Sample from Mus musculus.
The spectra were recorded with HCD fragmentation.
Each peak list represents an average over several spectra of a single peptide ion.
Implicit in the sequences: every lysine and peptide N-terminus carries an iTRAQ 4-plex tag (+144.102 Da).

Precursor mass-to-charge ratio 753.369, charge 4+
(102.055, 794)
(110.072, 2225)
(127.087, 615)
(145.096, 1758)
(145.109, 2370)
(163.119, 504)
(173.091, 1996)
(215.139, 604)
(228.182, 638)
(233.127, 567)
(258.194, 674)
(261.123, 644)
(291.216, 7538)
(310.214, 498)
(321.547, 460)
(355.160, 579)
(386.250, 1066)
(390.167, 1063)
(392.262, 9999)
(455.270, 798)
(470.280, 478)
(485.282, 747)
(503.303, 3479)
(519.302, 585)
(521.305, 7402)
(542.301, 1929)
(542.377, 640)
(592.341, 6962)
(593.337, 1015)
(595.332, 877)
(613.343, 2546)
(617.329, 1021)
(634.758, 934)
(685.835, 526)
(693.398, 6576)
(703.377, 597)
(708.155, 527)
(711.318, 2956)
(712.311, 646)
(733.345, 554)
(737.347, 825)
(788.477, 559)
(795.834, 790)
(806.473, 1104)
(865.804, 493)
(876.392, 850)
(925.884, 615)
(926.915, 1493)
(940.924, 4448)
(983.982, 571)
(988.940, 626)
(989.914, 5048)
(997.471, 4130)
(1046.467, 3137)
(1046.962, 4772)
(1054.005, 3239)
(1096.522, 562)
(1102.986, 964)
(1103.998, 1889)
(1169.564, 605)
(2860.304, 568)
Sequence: IQS[Phospho]SAPQEEEEHPYELLLTAETK, 0.70 or IQSS[Phospho]APQEEEEHPYELLLTAETK, 0.30
Too few site-determining ions to place the modification firmly.
From protein: Ankyrin repeat and SAM domain-containing protein 1A (Anks1a, P59672); Taxon: Mus musculus
Annotation, taking the likeliest candidate:
102.055 → imm. E
110.072 → imm. H
145.096 → internal TA-CO
145.109 → whole tag
173.091 → internal TA
215.139 → internal LT
233.127 → internal PY-CO
258.194 → b1
261.123 → internal PY
291.216 → y1
355.160 → internal PQE
386.250 → b2
390.167 → internal PYE
392.262 → y2
455.270 → b3-H3PO4
521.305 → y3
542.301 → b4-H3PO4
592.341 → y4
593.337 → y4 isotope
613.343 → b5-H3PO4
711.318 → b5
712.311 → b5 isotope
806.473 → y6
940.924 → b15-H3PO4++
989.914 → b15++
997.471 → b16-H3PO4++
1054.005 → b17-H3PO4++
1102.986 → b17++